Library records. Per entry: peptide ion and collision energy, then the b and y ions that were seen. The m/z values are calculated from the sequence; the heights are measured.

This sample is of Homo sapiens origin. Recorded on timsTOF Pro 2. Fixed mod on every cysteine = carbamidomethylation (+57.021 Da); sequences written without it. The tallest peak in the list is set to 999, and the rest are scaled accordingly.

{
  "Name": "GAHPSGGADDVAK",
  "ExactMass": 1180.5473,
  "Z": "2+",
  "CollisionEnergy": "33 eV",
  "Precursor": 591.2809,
  "peak_mz": [218.1499, 266.1248, 317.2183, 363.1775, 432.2453, 450.2096, 507.2310, 547.2722, 564.2525, 618.3093, 635.2896, 675.3308, 732.3522, 750.3165, 819.3843, 865.3435, 916.4371, 964.4119, 1035.4490, 1053.4960],
  "int": [492, 778, 728, 207, 421, 371, 357, 221, 164, 185, 257, 378, 450, 228, 571, 364, 999, 93, 364, 143],
  "ann": ["y2", "b3", "y3", "b4", "y4", "b5", "b6", "y5", "b7", "y6", "b8", "y7", "y8", "b9", "y9", "b10", "y10", "b11", "b12", "y11"]
}

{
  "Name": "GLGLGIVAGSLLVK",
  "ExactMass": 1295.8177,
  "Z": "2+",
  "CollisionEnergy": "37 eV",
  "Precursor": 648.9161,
  "peak_mz": [228.1343, 246.1812, 359.2653, 398.2398, 472.3493, 511.3239, 559.3813, 610.3923, 616.4028, 687.4399, 786.5084, 899.5924, 956.6139, 1069.6980, 1126.7195],
  "int": [101, 635, 302, 573, 256, 472, 589, 449, 937, 859, 999, 550, 674, 186, 279],
  "ann": ["b3", "y2", "y3", "b5", "y4", "b6", "y5", "b7", "y6", "y7", "y8", "y9", "y10", "y11", "y12"]
}

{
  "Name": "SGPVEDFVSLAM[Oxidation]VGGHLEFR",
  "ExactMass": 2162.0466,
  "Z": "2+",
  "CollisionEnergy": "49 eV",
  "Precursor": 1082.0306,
  "peak_mz": [322.1874, 564.3140, 585.2515, 701.3729, 732.3199, 815.4159, 831.3883, 918.4203, 1031.5044, 1061.5197, 1132.5568, 1332.6729, 1348.6454],
  "int": [731, 731, 164, 716, 149, 313, 403, 149, 552, 745, 999, 865, 343],
  "ann": ["y2", "y4", "b6", "y5", "b7", "y7", "b8", "b9", "b10", "y9", "y10", "y12", "b13"]
}

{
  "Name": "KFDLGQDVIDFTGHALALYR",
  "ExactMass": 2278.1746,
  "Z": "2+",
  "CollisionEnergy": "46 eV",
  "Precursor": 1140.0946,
  "peak_mz": [391.1976, 451.2664, 522.3035, 635.3875, 689.3617, 804.3887, 843.4835, 900.5050, 903.4570, 1001.5527, 1131.5681, 1148.6211, 1263.6481, 1278.6365, 1376.7321, 1379.6842, 1475.8005],
  "int": [632, 574, 471, 299, 574, 344, 138, 115, 241, 999, 264, 539, 264, 321, 482, 126, 276],
  "ann": ["b3", "y3", "y4", "y5", "b6", "b7", "y7", "y8", "b8", "y9", "b10", "y10", "y11", "b11", "y12", "b12", "y13"]
}

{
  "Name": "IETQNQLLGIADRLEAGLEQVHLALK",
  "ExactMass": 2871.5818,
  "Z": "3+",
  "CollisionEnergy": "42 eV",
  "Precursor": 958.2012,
  "peak_mz": [714.3417, 938.5362, 1107.6521, 1144.1603, 1201.1818, 1315.7349],
  "int": [281, 999, 191, 390, 191, 272],
  "ann": ["b6", "y17++", "y10", "y21++", "y22++", "y24++"]
}

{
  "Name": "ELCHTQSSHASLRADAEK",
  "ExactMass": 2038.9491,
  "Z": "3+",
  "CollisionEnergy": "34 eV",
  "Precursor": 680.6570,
  "peak_mz": [276.1554, 347.1925, 403.1646, 462.2195, 540.2235, 549.2885, 592.8046, 689.3577, 700.3499, 750.8737, 819.4031, 856.3618, 889.4738, 899.4185, 947.4290, 960.5109, 1097.5698, 1271.6339],
  "int": [551, 236, 228, 244, 165, 275, 999, 322, 205, 401, 244, 260, 79, 212, 338, 488, 228, 236],
  "ann": ["y2", "y3", "b3", "y4", "b4", "y10++", "y11++", "y6", "y13++", "y14++", "y15++", "b7", "y8", "y16++", "b17++", "y9", "y10", "y12"]
}

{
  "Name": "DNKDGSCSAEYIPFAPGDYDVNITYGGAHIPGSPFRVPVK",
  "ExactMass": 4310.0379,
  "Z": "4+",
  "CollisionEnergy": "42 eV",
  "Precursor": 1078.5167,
  "peak_mz": [421.7660, 432.6613, 532.7011, 542.3191, 614.2328, 617.2526, 667.3906, 670.7748, 719.3012, 792.8354, 828.3539, 891.9861, 935.3524, 1005.5496, 1055.0839, 1064.3949, 1083.6310, 1227.4583, 1280.1532, 1328.6796, 1340.5424, 1364.1981, 1486.2587, 1518.8540, 1624.3324, 1655.7006],
  "int": [99, 486, 99, 243, 450, 216, 378, 801, 243, 648, 99, 189, 405, 198, 225, 648, 387, 99, 306, 405, 270, 216, 999, 90, 333, 261],
  "ann": ["y7++", "b8++", "b10++", "y10++", "b11++", "b6", "y12++", "b12++", "b13++", "b14++", "b15++", "y17++", "b9", "y19++", "y20++", "b10", "y10", "b11", "y24++", "y25++", "b12", "y26++", "y28++", "y15", "y30++", "b15"]
}

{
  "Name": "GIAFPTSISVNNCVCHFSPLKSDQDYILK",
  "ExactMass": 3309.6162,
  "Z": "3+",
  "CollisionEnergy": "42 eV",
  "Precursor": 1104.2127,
  "peak_mz": [242.1499, 389.2183, 486.2711, 536.3442, 555.2955, 703.8799, 779.4298, 973.5353, 975.4931, 1101.5272, 1112.5299, 1169.5514, 1262.6016, 1319.1437, 1362.6597, 1413.1835, 1461.7098],
  "int": [441, 700, 571, 765, 856, 441, 714, 688, 999, 558, 753, 143, 791, 597, 285, 584, 700],
  "ann": ["b3", "b4", "b5", "y4", "y9++", "y12++", "y6", "b10", "y16++", "b20++", "y18++", "y19++", "y21++", "y22++", "y23++", "y24++", "y25++"]
}

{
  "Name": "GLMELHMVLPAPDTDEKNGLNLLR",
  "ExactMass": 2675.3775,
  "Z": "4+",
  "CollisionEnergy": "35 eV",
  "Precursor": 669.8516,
  "peak_mz": [288.2030, 515.3300, 528.8116, 544.2800, 636.8489, 685.4355, 694.3624, 742.8888, 799.4785, 812.3793, 927.5734, 1024.5319, 1067.0597],
  "int": [531, 585, 999, 328, 234, 250, 507, 780, 359, 187, 398, 101, 273],
  "ann": ["y2", "y4", "y9++", "b5", "y11++", "y6", "y12++", "y13++", "y7", "b7", "y8", "b9", "y19++"]
}

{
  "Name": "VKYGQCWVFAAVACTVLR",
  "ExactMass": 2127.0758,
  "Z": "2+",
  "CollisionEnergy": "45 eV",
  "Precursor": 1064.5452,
  "peak_mz": [391.2340, 488.3191, 648.3497, 719.3869, 889.4924, 922.4240, 960.5295, 1021.4924, 1107.5979, 1168.5608, 1310.6350, 1552.7762],
  "int": [840, 999, 550, 333, 174, 290, 594, 145, 217, 159, 319, 579],
  "ann": ["b3", "y4", "y5", "y6", "y8", "b7", "y9", "b8", "y10", "b9", "b11", "y13"]
}

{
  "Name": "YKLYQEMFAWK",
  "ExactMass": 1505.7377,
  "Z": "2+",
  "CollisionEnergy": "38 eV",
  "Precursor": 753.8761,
  "peak_mz": [292.1656, 333.1921, 404.2292, 405.2496, 551.2977, 568.3130, 682.3381, 696.3715, 811.3807, 825.4141, 939.4393, 956.4546, 1102.5027, 1103.5231, 1174.5602, 1215.5867, 1343.6816, 1360.6394],
  "int": [999, 506, 618, 319, 430, 437, 194, 69, 444, 146, 368, 381, 895, 361, 257, 603, 153, 180],
  "ann": ["b2", "y2", "y3", "b3", "y4", "b4", "y5", "b5", "y6", "b6", "y7", "b7", "y8", "b8", "b9", "y9", "y10", "b10"]
}

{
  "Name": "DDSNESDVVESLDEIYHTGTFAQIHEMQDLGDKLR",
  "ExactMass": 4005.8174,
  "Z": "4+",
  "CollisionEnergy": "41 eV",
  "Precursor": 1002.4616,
  "peak_mz": [288.2030, 318.0932, 432.1361, 561.1787, 648.2108, 671.3326, 701.4304, 763.2377, 791.9039, 862.3061, 951.4805, 961.3745, 974.4081, 979.9913, 1099.0446, 1180.5763, 1204.5990, 1213.0193, 1359.1531, 1459.2111, 1573.2666],
  "int": [662, 120, 734, 999, 132, 120, 253, 361, 819, 265, 626, 433, 289, 710, 470, 144, 120, 397, 530, 289, 132],
  "ann": ["y2", "b3", "b4", "b5", "b6", "y11++", "y6", "b7", "y13++", "b8", "y16++", "b9", "b17++", "y17++", "y19++", "y20++", "y10", "b22++", "y23++", "y25++", "y27++"]
}

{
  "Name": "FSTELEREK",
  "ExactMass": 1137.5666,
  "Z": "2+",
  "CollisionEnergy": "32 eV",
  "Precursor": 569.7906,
  "peak_mz": [336.1554, 432.2565, 465.1980, 561.2991, 674.3832, 803.4258, 863.4258, 904.4734, 991.5055, 992.4683],
  "int": [191, 123, 351, 555, 999, 327, 185, 697, 160, 68],
  "ann": ["b3", "y3", "b4", "y4", "y5", "y6", "b7", "y7", "y8", "b8"]
}

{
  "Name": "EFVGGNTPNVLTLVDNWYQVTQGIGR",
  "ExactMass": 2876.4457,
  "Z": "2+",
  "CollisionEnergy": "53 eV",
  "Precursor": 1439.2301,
  "peak_mz": [402.2459, 530.3045, 604.2725, 631.3522, 705.3203, 1128.5684, 1342.7002, 1441.7686, 1535.7601],
  "int": [571, 809, 500, 523, 690, 999, 547, 238, 262],
  "ann": ["y4", "y5", "b6", "y6", "b7", "b11", "b13", "b14", "y13"]
}